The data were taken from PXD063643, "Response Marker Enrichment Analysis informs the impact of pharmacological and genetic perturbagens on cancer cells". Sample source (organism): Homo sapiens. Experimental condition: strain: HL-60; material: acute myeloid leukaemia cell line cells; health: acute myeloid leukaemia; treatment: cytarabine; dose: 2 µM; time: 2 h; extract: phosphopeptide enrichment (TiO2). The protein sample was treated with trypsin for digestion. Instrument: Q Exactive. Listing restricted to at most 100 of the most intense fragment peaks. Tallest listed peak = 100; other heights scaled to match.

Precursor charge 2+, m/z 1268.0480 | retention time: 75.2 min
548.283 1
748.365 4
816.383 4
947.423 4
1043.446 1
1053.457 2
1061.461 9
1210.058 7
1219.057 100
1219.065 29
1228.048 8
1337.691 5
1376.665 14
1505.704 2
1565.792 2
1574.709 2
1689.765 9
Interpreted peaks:
mz,ion
548.283,y4
748.365,y6
816.383,y13-H3PO4++
947.423,y15-H3PO4++
1053.457,y17-H3PO4++
1061.461,y9-H3PO4
1219.057,parent-H3PO4++
1376.665,b11
1505.704,b12
1574.709,b13-H3PO4
1689.765,b14-H3PO4
Rank 1: FLAPDFDRWLDES[Phospho]DAEMELR (0.90)
Modifications: phosphorylation on S13
Mass error: -0.4 ppm
Share of listed intensity explained: 74%
Backbone bonds with an ion: 4 of 19
Protein match: Very-long-chain (3R)-3-hydroxyacyl-CoA dehydratase 3 (HACD3, Q9P035)
Residues: 102-121
Species: Homo sapiens
Cleavage: one end was not made by the enzyme
Order taken from the database: F1-D11, S13-D14, A15-E16, M17-R20